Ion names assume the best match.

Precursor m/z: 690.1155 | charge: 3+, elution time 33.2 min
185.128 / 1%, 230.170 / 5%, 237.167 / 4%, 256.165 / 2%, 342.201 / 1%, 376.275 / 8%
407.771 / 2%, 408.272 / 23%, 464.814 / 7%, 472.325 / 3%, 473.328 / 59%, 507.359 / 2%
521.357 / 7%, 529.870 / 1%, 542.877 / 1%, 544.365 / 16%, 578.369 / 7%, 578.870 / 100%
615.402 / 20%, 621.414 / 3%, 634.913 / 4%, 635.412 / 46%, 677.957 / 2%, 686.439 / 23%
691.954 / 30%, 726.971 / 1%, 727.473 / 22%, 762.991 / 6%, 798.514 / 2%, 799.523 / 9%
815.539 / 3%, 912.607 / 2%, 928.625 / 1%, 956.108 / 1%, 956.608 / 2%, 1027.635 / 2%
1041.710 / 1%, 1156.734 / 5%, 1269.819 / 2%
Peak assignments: 376.275 y1, 473.328 y2, 237.167 y2 2+, 544.365 y3, 615.402 y4, 686.439 y5, 799.523 y6, 912.607 y7, 1027.635 y8, 815.539 b3, 408.272 b3 2+, 928.625 b4, 464.814 b4 2+, 1041.710 b5, 521.357 b5 2+, 1156.734 b6, 578.870 b6 2+, 1269.819 b7, 635.412 b7 2+, 691.954 b8 2+, 727.473 b9 2+, 762.991 b10 2+, 798.514 b11 2+, 185.128 int(LA), 256.165 int(LAA), 342.201 int(IDI), 230.170 tag ion
What it could be:
1. [TMT6plex]-K[TMT6plex]IDIIDILAAAPK[TMT6plex], near certain
Chemical formula: C88[13C]12H173N18[15N]3O24
Theoretical neutral mass: 2067.3276 Da
Explained intensity: 93%
Bonds covered: 10 of 12
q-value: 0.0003
From protein: Pyruvate dehydrogenase complex protein X component, mitochondrial (CTHT_0025050, G0S5Q0)
Taxon: Chaetomium thermophilum
Observed mass: 2067.325 Da
Residues the ladder does not order: K1-D3

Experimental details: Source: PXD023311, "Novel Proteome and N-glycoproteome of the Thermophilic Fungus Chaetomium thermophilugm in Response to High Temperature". The sample was taken from Thermochaetoides thermophila. The sample: strain: CGMCC 3.17990; material: mycelium; medium: CCM medium; time: 3 days growth; temperature: 30, 50 and 55 °C mixed in one TMT set; fraction: 4. The peptides come from proteins digested with trypsin. The instrument in this experiment was Q Exactive Plus; ions were fragmented by HCD.